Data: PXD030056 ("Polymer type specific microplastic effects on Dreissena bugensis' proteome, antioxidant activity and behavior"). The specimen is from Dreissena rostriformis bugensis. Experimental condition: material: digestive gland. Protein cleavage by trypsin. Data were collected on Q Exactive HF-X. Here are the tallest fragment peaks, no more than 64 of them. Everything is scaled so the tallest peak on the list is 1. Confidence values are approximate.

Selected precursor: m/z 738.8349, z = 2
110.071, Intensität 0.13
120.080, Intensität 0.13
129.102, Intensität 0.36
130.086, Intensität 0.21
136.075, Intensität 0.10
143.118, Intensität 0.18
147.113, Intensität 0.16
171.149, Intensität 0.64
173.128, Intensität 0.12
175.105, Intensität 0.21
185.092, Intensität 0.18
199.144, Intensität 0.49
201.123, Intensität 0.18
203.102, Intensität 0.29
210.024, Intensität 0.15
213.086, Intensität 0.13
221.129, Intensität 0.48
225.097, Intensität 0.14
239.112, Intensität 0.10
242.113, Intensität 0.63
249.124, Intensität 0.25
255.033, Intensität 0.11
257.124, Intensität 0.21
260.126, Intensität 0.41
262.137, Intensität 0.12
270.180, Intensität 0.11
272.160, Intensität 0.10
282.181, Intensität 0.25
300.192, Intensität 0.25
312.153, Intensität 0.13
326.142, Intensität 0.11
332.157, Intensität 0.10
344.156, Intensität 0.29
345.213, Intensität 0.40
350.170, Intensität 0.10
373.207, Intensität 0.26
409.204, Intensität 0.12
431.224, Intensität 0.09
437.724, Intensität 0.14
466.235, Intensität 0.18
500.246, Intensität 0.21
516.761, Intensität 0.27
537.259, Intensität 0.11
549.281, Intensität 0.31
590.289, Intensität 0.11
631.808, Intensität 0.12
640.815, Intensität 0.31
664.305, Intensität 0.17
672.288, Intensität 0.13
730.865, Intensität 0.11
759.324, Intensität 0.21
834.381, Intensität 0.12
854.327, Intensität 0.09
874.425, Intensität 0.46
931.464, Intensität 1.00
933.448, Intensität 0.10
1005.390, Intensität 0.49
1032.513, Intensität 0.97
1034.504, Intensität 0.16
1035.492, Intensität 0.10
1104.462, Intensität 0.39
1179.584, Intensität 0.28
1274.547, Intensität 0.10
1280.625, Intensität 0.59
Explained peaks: 257.12 is y2 +HT | 344.16 is y3 +S | 500.25 is y5 +GV | 672.29 is y7 +GD | 759.32 is y8 +S | 1005.39 is y10 +MD | 1104.46 is y11 +V | 203.10 is b2 +TT | 260.13 is b3 +G | 373.21 is b4 +I | 239.11 is y2-H2O | 326.14 is y3-H2O | 185.09 is b2-H2O | 242.11 is b3-H2O | 175.11 is a2 | 345.21 is a4 | 270.18 is int GIV | 272.16 is int TGI | 110.07 is imm H
Possible identities:
1. TTGIVMDSGDGVSHT - very high
Modifications: none; Chemical formula: C59H97N17O25S; Theoretical neutral mass: 1475.6562 Da; Mass error: -0.7 ppm; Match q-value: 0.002; Order taken from the database: M6-D7, G9-D10, G11-V12, H14-T15